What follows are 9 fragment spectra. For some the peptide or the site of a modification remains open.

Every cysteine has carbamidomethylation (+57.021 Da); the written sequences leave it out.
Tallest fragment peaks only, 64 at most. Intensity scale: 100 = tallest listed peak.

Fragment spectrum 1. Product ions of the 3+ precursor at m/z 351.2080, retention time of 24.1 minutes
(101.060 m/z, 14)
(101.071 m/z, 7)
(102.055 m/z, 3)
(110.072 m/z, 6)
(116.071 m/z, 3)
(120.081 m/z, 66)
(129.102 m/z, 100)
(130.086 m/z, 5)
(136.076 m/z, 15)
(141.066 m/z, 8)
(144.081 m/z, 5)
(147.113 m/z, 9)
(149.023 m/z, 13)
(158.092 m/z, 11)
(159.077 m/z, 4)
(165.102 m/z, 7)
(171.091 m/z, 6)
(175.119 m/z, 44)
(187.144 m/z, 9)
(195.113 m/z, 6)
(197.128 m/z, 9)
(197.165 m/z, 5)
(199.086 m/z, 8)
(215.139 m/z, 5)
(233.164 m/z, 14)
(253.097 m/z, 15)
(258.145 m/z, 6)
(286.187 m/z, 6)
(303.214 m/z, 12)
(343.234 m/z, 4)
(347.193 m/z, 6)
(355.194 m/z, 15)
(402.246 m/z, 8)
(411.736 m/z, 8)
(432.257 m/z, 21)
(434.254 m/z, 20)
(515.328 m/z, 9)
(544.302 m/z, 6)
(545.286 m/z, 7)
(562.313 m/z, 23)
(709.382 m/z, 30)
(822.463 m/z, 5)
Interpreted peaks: 175.119 -> y1 +R | 303.214 -> y2 +K | 434.254 -> y3 +M | 562.313 -> y4 +Q | 709.382 -> y5 +F | 355.194 -> y5(2+) | 822.463 -> y6 +I | 411.736 -> y6(2+) | 343.234 -> b3 +TKI | 158.092 -> y1-17 | 286.187 -> y2-17 | 544.302 -> y4-18 | 545.286 -> y4-17 | 101.071 -> imm Q | 120.081 -> imm F
Proposed peptide: TKIFQMKR
Conf.: very strong
Formula: C47H82N14O11S | Share of listed intensity explained: 45% | Measured neutral mass: 1050.602 Da

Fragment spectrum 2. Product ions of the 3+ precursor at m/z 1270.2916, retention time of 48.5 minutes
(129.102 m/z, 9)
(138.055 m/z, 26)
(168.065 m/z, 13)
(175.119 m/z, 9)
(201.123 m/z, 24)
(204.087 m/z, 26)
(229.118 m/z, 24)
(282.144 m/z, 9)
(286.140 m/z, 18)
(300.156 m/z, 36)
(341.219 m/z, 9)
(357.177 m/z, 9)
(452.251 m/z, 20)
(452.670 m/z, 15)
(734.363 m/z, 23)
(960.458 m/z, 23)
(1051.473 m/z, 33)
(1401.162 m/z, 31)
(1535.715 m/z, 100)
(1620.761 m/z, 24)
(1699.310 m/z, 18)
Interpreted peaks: 175.119 -> y1 +R | 734.363 -> y6 | 960.458 -> y8 +PE | 1051.473 -> y18(2+) | 1401.162 -> y25(2+) | 1535.715 -> y28(2+) +PGD | 1620.761 -> y30(2+) +GI | 229.118 -> b2 +EV | 300.156 -> b3 +A | 282.144 -> b3-18 | 452.251 -> b5-18 | 201.123 -> a2 | 341.219 -> int. VALG
Proposed peptide: EVALGVGIPGDSIVTLADRGECVPGEQEPEPMPFSR
Conf.: strong
Formula: C164H262N44O56S2 | Share of listed intensity explained: 73% | Measured neutral mass: 3807.853 Da

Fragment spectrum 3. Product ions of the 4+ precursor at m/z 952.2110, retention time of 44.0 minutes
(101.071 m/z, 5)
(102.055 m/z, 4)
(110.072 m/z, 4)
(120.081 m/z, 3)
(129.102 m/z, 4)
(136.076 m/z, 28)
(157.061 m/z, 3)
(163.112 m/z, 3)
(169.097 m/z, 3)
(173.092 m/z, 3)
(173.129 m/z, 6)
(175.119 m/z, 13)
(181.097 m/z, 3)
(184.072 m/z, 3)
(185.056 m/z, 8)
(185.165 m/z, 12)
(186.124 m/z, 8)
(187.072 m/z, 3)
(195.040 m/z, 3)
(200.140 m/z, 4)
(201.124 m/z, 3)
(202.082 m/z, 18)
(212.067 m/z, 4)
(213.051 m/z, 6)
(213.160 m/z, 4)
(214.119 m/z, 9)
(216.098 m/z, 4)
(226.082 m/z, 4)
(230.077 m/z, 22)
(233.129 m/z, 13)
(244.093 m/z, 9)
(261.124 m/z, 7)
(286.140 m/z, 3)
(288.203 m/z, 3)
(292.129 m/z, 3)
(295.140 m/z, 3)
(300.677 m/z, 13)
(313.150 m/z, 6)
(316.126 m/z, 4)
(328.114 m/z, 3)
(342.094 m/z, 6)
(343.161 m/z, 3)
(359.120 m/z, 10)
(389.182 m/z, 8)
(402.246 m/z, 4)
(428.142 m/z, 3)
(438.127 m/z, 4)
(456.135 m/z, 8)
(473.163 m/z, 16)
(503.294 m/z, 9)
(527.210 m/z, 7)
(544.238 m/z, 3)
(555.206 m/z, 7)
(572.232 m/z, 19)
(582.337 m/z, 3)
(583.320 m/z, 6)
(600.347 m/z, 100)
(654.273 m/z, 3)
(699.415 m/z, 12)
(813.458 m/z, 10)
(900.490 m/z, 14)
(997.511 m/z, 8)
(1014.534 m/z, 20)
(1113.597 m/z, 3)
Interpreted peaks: 175.119 -> y1 +R | 288.203 -> y2 +I | 402.246 -> y3 +N | 503.294 -> y4 +T | 600.347 -> y5 +P | 300.677 -> y5(2+) | 699.415 -> y6 +V | 813.458 -> y7 +N | 900.490 -> y8 +S | 1014.534 -> y9 +N | 1113.597 -> y10 +V | 230.077 -> b2 +DN | 359.120 -> b3 +E | 473.163 -> b4 +N | 572.232 -> b5 +V | 582.337 -> y5-18 | 583.320 -> y5-17 | 997.511 -> y9-17 | 212.067 -> b2-18 | 213.051 -> b2-17 | 342.094 -> b3-17 | 456.135 -> b4-17 | 555.206 -> b5-17 | 654.273 -> b6-17 | 202.082 -> a2 | 544.238 -> a5 | 173.129 -> int. TV-28 | 186.124 -> int. NV-28 | 187.072 -> int. GE | 201.124 -> int. TV | 214.119 -> int. NV | 216.098 -> int. TN | 226.082 -> int. NE-18 | 244.093 -> int. NE | 286.140 -> int. VGE | 295.140 -> int. PTN-18 | 313.150 -> int. PTN | 316.126 -> int. NSN | 343.161 -> int. ENV | 101.071 -> imm Q | 102.055 -> imm E | 110.072 -> imm H | 136.076 -> imm Y
Proposed peptide: DNENVVGEYSSELEKHQLYIDETVNSNVPTNIR
Conf.: strong
Formula: C162H253N45O61 | Share of listed intensity explained: 81% | Measured neutral mass: 3804.815 Da

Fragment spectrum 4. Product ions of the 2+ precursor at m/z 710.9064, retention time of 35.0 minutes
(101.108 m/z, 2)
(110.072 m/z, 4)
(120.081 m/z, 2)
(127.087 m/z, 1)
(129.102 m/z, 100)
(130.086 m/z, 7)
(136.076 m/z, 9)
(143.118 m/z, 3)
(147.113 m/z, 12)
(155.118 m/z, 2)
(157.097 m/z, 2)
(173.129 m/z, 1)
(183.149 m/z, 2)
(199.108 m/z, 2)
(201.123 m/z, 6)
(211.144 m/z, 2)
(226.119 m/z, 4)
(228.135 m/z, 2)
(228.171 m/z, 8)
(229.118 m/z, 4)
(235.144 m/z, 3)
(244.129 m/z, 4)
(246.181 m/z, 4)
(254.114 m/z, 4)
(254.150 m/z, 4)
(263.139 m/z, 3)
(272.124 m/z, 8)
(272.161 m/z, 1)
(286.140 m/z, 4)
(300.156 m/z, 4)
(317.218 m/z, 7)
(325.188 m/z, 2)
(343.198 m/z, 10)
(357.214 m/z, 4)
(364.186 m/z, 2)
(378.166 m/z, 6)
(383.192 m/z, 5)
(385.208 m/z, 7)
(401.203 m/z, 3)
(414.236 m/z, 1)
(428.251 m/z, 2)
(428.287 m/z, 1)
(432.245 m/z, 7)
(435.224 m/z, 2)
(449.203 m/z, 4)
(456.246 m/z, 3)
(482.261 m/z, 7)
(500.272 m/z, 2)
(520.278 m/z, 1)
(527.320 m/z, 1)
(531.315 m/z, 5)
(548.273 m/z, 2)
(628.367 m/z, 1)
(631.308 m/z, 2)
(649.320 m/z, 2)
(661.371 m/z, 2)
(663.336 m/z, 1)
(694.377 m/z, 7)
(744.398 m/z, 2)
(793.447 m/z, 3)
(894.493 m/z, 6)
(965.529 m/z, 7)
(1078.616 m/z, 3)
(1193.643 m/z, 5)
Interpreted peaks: 147.113 -> y1 +K | 246.181 -> y2 +V | 317.218 -> y3 +A | 432.245 -> y4 +D | 531.315 -> y5 +V | 694.377 -> y6 +Y | 793.447 -> y7 +V | 894.493 -> y8 +T | 965.529 -> y9 +A | 1078.616 -> y10 +L | 1193.643 -> y11 +D | 661.371 -> y12(2+) +K | 228.171 -> b2 +VK | 343.198 -> b3 +D | 527.320 -> b5 +LA | 628.367 -> b6 +T | 129.102 -> y1-18 | 130.086 -> y1-17 | 414.236 -> y4-18 | 211.144 -> b2-17 | 325.188 -> b3-18 | 254.150 -> int. ATV-18 | 272.161 -> int. ATV | 286.140 -> int. VDA | 300.156 -> int. DLA | 357.214 -> int. KDL | 364.186 -> int. TVY | 378.166 -> int. YVD | 385.208 -> int. VDAV | 401.203 -> int. DLAT | 428.251 -> int. KDLA | 435.224 -> int. ATVY | 449.203 -> int. YVDA | 101.108 -> imm K | 136.076 -> imm Y
Proposed peptide: VKDLATVYVDAVK
Conf.: very strong
Formula: C65H109N15O20 | Share of listed intensity explained: 75% | Measured neutral mass: 1419.798 Da

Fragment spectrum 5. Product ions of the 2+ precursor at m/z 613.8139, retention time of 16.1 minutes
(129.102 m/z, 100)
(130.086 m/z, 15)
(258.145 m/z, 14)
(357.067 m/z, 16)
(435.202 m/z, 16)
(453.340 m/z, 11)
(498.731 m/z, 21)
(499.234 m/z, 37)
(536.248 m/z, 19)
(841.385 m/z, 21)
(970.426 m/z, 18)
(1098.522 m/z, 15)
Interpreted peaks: 435.202 -> y3 +CQK | 536.248 -> y4 +T | 841.385 -> y7 +FSA | 970.426 -> y8 +E | 1098.522 -> y9 +K | 129.102 -> y1-18 | 130.086 -> y1-17 | 258.145 -> y2-17
Proposed peptide: KKEFSATCQK
Conf.: very strong
Formula: C52H87N15O17S | Share of listed intensity explained: 72% | Measured neutral mass: 1225.613 Da

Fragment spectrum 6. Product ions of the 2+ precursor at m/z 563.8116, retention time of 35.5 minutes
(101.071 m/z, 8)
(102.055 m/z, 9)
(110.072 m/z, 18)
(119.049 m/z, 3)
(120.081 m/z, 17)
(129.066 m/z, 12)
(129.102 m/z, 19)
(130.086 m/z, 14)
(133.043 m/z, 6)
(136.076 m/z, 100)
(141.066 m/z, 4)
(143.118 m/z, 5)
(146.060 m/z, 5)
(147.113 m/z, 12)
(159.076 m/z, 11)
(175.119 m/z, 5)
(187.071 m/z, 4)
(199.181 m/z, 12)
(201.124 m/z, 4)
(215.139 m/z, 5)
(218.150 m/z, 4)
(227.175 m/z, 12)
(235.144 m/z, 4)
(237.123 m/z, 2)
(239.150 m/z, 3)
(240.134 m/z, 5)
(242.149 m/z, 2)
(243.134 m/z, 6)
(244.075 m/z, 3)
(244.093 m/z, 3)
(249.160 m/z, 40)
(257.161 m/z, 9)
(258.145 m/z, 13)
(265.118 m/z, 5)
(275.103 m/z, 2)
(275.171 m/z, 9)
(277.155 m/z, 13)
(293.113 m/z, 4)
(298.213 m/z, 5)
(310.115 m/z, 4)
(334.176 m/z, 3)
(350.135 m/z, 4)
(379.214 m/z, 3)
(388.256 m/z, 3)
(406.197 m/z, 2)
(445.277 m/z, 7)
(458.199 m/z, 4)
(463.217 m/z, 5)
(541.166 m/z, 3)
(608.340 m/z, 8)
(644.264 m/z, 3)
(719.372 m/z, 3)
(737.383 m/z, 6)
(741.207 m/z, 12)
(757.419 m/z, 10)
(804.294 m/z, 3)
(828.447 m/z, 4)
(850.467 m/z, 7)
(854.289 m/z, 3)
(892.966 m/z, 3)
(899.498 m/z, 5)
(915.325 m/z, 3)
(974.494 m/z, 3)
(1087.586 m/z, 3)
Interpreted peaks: 147.113 -> y1 +K | 275.171 -> y2 +Q | 388.256 -> y3 +I | 445.277 -> y4 +G | 608.340 -> y5 +Y | 737.383 -> y6 +E | 850.467 -> y7 +L | 277.155 -> b2 +LY | 129.102 -> y1-18 | 130.086 -> y1-17 | 257.161 -> y2-18 | 258.145 -> y2-17 | 719.372 -> y6-18 | 249.160 -> a2 | 215.139 -> int. LE-28 | 242.149 -> int. IQ | 243.134 -> int. LE | 265.118 -> int. EY-28 | 275.103 -> int. EY-18 | 293.113 -> int. EY | 334.176 -> int. YGI | 350.135 -> int. EYG | 406.197 -> int. YLE | 463.217 -> int. LEYG | 101.071 -> imm Q | 102.055 -> imm E | 136.076 -> imm Y
Proposed peptide: LYLEYGIQK
Conf.: very strong
Formula: C54H83N11O15 | Share of listed intensity explained: 60% | Measured neutral mass: 1125.609 Da

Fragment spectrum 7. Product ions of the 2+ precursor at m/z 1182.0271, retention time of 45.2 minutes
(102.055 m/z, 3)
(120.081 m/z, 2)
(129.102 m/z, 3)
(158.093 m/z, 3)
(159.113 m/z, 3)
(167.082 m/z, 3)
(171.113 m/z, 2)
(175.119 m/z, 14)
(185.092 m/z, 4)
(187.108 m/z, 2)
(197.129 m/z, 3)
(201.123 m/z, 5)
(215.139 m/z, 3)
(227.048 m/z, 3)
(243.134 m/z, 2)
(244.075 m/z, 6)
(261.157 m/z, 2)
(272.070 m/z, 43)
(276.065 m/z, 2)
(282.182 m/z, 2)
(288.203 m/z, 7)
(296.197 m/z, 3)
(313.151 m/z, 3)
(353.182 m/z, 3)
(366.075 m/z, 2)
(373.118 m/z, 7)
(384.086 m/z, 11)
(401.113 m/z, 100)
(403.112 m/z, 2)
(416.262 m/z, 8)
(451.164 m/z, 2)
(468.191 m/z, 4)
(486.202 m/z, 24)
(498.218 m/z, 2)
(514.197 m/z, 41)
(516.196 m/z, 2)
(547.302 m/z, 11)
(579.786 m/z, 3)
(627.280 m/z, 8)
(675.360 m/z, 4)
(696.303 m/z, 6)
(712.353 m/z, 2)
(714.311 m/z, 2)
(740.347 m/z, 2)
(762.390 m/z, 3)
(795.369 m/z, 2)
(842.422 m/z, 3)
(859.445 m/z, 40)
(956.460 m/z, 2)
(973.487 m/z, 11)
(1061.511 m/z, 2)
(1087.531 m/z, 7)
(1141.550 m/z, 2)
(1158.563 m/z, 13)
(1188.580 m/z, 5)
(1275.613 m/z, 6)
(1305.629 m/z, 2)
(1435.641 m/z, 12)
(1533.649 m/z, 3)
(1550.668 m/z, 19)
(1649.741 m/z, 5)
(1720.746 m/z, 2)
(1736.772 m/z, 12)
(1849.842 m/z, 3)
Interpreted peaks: no ion series assigned
Proposed peptide: no confident match
Measured neutral mass: 2362.040 Da

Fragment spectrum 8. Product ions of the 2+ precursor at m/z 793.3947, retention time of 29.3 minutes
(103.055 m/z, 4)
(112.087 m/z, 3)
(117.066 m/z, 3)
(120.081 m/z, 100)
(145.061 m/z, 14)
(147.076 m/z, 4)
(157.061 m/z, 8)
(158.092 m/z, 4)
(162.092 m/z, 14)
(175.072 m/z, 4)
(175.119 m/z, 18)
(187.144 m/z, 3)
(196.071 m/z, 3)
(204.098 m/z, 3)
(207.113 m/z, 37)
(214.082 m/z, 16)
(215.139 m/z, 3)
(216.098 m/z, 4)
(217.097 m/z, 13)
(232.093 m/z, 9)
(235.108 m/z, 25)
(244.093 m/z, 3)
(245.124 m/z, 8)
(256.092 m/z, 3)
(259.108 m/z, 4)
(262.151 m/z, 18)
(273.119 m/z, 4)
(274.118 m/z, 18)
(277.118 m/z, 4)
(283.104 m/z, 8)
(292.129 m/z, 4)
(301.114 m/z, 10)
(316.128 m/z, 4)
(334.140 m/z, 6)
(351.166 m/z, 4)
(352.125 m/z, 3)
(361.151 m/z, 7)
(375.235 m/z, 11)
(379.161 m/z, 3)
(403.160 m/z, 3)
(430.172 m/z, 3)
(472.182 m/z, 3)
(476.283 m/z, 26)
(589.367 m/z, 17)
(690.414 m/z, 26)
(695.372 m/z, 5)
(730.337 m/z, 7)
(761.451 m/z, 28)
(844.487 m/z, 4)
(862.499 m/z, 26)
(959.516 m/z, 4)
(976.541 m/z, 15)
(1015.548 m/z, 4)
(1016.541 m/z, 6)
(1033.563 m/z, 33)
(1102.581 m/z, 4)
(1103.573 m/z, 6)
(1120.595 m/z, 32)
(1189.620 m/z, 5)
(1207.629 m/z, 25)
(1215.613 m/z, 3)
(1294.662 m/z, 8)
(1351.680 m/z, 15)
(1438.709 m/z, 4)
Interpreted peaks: no ion series assigned
Proposed peptide: unassigned
Measured neutral mass: 1584.775 Da

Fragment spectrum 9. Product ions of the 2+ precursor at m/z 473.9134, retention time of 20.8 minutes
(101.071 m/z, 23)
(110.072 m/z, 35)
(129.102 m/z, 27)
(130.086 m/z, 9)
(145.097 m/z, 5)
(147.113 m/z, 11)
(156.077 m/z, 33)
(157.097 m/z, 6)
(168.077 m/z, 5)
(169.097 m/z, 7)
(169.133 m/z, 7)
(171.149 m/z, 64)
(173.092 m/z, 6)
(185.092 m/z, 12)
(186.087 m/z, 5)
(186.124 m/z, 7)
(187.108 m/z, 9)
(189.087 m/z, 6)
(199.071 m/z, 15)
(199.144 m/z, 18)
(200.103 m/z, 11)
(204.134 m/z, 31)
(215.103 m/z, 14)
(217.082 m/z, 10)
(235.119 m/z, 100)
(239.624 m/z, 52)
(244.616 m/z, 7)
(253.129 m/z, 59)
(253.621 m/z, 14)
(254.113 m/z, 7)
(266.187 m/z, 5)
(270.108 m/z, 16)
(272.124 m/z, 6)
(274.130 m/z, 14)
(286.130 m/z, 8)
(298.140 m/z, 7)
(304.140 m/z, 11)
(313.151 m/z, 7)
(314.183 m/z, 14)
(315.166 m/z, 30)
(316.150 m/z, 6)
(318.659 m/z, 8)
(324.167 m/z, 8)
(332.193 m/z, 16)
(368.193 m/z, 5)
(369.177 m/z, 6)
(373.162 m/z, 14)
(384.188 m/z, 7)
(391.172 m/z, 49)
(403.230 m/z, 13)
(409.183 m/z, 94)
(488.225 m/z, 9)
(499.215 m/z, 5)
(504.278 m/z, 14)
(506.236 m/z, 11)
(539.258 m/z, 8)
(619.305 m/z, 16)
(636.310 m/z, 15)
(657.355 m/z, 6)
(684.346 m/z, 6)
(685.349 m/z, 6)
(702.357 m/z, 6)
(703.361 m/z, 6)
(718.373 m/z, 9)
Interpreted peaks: no ion series assigned
Proposed peptide: unassigned
Measured neutral mass: 945.812 Da

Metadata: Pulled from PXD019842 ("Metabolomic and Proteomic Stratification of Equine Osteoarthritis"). Sample organism: Equus caballus. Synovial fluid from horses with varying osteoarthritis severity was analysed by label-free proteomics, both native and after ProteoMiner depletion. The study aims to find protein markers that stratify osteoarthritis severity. The peptides come from proteins digested with trypsin. Data were collected on Q Exactive.